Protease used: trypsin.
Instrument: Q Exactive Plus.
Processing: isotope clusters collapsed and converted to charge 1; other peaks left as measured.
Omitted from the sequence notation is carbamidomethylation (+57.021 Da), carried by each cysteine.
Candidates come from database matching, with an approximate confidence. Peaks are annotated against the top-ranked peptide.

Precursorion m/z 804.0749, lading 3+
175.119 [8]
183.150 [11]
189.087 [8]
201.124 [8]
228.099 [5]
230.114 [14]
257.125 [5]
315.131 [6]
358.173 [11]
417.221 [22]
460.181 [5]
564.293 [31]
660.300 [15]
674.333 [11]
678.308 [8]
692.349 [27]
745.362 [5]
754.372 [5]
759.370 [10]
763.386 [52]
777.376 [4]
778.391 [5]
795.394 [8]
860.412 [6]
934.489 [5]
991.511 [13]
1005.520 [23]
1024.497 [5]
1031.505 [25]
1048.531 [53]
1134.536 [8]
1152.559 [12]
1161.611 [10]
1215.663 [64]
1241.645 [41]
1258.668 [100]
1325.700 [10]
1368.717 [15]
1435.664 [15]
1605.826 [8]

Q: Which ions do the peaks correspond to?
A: y1 +R at 175.119, y4 +GGQ at 417.221, y5 +F at 564.293, y6 +Q at 692.349, y7 +A at 763.386, y8 +K(carb) at 934.489, y9 +G at 991.511, y10 +G at 1048.531, y11 +L at 1161.611, y12 +P at 1258.668, b2 +ST at 189.087, b8 at 795.394, b10 +TQ at 1024.497, b11 +Q at 1152.559, y10-NH3 at 1031.505, y12-NH3 at 1241.645, b3-H2O at 228.099, b4-H2O at 315.131, b7-H2O at 678.308, b8-H2O at 777.376, b11-H2O at 1134.536, int(SL) at 201.124, int(TQ) at 230.114, int(QQ) at 257.125, int(TQQ) at 358.173

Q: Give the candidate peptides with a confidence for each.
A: STGSYSLVTQQPLGGK(carb)AQFGGQR
Chance of being right: 0.90
Runners-up: none

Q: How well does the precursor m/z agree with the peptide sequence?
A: The calculated m/z equals 804.0752; accordingly, the error equals -0.3 ppm.

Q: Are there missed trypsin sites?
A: None were missed.

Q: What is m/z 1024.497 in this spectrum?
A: The ion b10 gives the peak at m/z 1024.497; it corresponds to the first 10 residues (STGSYSLVTQ), charge 1+.

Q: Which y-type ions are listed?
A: y1, y4, y5, y6, y7, y8, y9, y10, y11 and y12.